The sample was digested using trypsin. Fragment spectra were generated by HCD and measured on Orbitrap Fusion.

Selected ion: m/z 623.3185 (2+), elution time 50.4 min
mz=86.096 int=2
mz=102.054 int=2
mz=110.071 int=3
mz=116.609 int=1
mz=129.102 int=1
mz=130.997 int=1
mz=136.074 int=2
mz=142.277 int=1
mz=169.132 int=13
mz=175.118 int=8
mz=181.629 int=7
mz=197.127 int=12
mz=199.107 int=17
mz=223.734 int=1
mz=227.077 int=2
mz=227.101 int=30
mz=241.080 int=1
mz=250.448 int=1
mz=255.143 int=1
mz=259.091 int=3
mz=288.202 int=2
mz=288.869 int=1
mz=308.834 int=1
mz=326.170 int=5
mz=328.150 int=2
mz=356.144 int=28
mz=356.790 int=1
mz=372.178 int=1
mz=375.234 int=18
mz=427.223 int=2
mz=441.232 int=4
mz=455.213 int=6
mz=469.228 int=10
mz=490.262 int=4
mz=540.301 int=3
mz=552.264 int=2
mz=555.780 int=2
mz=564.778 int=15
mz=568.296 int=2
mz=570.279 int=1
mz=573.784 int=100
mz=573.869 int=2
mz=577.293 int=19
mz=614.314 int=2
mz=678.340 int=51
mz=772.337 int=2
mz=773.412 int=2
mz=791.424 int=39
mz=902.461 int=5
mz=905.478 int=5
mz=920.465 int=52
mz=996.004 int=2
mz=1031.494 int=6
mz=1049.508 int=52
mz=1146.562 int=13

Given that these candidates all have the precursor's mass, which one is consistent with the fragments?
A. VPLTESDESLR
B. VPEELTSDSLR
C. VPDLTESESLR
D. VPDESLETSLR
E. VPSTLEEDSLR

B

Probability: 0.99
Fragment matches: 175.118 -> y1 +R, 288.202 -> y2 +L, 375.234 -> y3 +S, 490.262 -> y4 +D, 577.293 -> y5 +S, 678.340 -> y6 +T, 791.424 -> y7 +L, 920.465 -> y8 +E, 1049.508 -> y9 +E, 1146.562 -> y10 +P, 573.784 -> y10++, 197.127 -> b2 +VP, 326.170 -> b3 +E, 455.213 -> b4 +E, 568.296 -> b5 +L, 773.412 -> y7-H2O, 902.461 -> y8-H2O, 1031.494 -> y9-H2O, 564.778 -> y10-H2O++, 169.132 -> a2, 540.301 -> a5, 614.314 -> precursor-H2O++, 199.107 -> int(PE-CO), 227.101 -> int(PE), 241.080 -> int(EE-H2O), 259.091 -> int(EE), 356.144 -> int(PEE), 372.178 -> int(EEL), 469.228 -> int(PEEL), 570.279 -> int(PEELT), 86.096 -> imm L/I, 102.054 -> imm E